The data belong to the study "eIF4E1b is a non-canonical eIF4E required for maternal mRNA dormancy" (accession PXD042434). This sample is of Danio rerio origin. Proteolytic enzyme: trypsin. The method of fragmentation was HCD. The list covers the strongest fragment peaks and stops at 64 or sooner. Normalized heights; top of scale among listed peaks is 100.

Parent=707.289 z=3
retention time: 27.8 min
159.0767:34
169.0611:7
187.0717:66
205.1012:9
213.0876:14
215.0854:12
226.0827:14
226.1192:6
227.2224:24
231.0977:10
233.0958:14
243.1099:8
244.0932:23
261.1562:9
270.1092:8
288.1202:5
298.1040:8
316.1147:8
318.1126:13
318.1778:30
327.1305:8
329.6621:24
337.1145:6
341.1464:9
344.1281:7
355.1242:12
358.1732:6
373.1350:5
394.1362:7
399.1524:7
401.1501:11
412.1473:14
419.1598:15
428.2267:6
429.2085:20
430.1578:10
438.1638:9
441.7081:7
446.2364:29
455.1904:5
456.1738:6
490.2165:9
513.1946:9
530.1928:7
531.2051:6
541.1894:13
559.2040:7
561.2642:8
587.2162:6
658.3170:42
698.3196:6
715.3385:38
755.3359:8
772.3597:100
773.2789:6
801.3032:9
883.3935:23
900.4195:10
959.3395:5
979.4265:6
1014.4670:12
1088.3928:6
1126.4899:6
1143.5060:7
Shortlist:
1. GEMTEGGEGEENQGGPDQGNK 99%
Mods: none | Theoretical neutral mass: 2118.8396 Da | Share of listed intensity explained: 82% | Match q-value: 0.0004 | Protein match: Y-box-binding protein 1 (ybx1, B5DE31) | Precursor neutral mass: 2118.845 Da | Order not fixed by the main ion series: G1-E2, E5-E10, N20-K21
Assignments: 772.3597 y_8 | 187.0717 b_2 | 658.3170 y_6 | 715.3385 y_7 | 159.0767 a_2 | 318.1778 y_3 | 446.2364 y_4 | 329.6621 y_6^2+ | 244.0932 int(EN) | 883.3935 y_9-NH3 | 429.2085 y_4-NH3 | 419.1598 b_4 | 233.0958 int(MT) | 226.0827 int(EN-H2O) | 213.0876 int(PD) | 318.1126 b_3 | 355.1242 int(EEN-H2O) | 215.0854 int(MT-H2O) | 1014.4670 y_10 | 401.1501 b_4-H2O | 430.1578 int(GEEN) | 900.4195 y_9 | 231.0977 int(TE) | 261.1562 y_2 | 205.1012 int(MT-CO) | 341.1464 int(PDQ) | 755.3359 y_8-NH3 | 298.1040 int(EGE-H2O) | 316.1147 int(EGE) | 561.2642 y_5 | 243.1099 int(NQ) | 270.1092 int(GPD) | 327.1305 int(GGPD) | 169.0611 b_2-H2O | 441.7081 y_9-H2O^2+ | 1143.5060 y_11 | 530.1928 b_5-H2O | 773.2789 b_8-H2O | 358.1732 y_7^2+ | 428.2267 y_4-H2O | 587.2162 b_6-H2O | 1088.3928 b_11-H2O | 288.1202 int(TEG) | 373.1350 int(EEN) | 959.3395 b_10-H2O